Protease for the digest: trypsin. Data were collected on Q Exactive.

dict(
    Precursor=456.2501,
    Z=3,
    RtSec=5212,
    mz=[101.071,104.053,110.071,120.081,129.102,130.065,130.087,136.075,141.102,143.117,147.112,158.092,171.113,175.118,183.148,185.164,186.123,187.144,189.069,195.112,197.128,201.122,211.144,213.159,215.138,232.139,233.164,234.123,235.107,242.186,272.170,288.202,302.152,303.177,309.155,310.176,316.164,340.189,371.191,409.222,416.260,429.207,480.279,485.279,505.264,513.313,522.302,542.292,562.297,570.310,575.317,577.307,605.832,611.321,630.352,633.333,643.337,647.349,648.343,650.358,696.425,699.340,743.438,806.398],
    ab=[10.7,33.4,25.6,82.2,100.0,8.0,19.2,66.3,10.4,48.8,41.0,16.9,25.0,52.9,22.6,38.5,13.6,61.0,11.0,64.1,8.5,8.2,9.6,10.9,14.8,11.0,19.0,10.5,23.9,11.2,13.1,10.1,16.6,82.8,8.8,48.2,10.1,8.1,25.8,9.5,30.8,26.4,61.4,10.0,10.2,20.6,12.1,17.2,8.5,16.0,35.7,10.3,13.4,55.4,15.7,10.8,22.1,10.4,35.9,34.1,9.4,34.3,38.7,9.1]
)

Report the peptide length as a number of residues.
It contains 12 residues.

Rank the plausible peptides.
TIKNEGIMGLYK
Probability: 99%
Other possibilities: -

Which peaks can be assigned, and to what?
  129.10 y1-H2O
  136.08 immonium Y
  480.28 y4
  187.14 a2
  611.32 y5
  310.18 y2
  147.11 y1
  104.05 immonium M
  429.21 int(KNEG)
  643.34 b6
  130.09 y1-NH3
  302.15 int(GIM)
  215.14 b2
  197.13 b2-H2O

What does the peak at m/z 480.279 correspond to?
The ion observed at m/z 480.279 is y4. It represents the last 4 residues (GLYK), charge 1+.

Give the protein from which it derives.
Mitochondrial 2-oxodicarboxylate carrier 2 (ODC2, Q99297), residues 163 to 174.